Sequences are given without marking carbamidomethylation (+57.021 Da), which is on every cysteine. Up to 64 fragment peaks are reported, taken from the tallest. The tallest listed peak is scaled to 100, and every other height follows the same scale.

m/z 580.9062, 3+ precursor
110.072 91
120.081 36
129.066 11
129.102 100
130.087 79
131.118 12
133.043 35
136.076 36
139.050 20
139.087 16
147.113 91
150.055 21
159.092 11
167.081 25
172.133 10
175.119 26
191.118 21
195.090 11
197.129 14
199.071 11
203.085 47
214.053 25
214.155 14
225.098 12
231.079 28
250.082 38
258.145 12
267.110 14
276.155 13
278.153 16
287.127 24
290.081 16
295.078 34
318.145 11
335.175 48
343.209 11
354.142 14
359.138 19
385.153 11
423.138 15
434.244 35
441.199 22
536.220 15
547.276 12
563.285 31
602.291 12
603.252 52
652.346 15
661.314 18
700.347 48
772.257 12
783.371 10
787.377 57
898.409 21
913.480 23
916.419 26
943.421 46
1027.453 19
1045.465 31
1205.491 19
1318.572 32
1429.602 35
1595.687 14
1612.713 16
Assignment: M[Oxidation]M[Oxidation]QLCEESHEVGMK, almost certain, 99%
Modifications: oxidation on M1 and oxidation on M2
Monoisotopic mass: 1739.6987 Da
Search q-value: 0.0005
Species: Spodoptera frugiperda
Precursor neutral mass: 1739.697 Da
Stretches of unproven order: none
Peak assignments:
110.072 91 imm(H)
120.081 36 unknown
129.066 11 unknown
129.102 100 y1-H2O
130.087 79 y1-NH3
131.118 12 unknown
133.043 35 imm(C(cam))
136.076 36 unknown
139.050 20 unknown
139.087 16 unknown
147.113 91 y1
150.055 21 unknown
159.092 11 unknown
167.081 25 unknown
172.133 10 unknown
175.119 26 unknown
191.118 21 unknown
195.090 11 unknown
197.129 14 unknown
199.071 11 unknown
203.085 47 unknown
214.053 25 unknown
214.155 14 unknown
225.098 12 int. SH
231.079 28 b2-CH4SO
250.082 38 unknown
258.145 12 unknown
267.110 14 int. HE
276.155 13 unknown
278.153 16 y2
287.127 24 unknown
290.081 16 int. CE
295.078 34 b2
318.145 11 y3-NH3
335.175 48 y3
343.209 11 unknown
354.142 14 int. ESH
359.138 19 b3-CH4SO
385.153 11 unknown
423.138 15 b3
434.244 35 y4
441.199 22 unknown
536.220 15 b4
547.276 12 unknown
563.285 31 y5
602.291 12 unknown
603.252 52 y10(2+)
652.346 15 unknown
661.314 18 unknown
700.347 48 y6
772.257 12 unknown
783.371 10 unknown
787.377 57 y7
898.409 21 y8-H2O
913.480 23 unknown
916.419 26 y8
943.421 46 unknown
1027.453 19 y9-H2O
1045.465 31 y9
1205.491 19 y10
1318.572 32 y11
1429.602 35 y12-NH3
1595.687 14 unknown
1612.713 16 unknown

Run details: The study's record names Spodoptera frugiperda and Trichoplusia ni. Experimental condition: strain: Sf21; material: cells; extract: tryptic peptides, high pH reversed-phase prefractionated; method: MaxQuant Andromeda peak list, HCD FTMS. The peptides result from digestion with trypsin. Charge deconvolution was applied to those fragments whose charge was readable.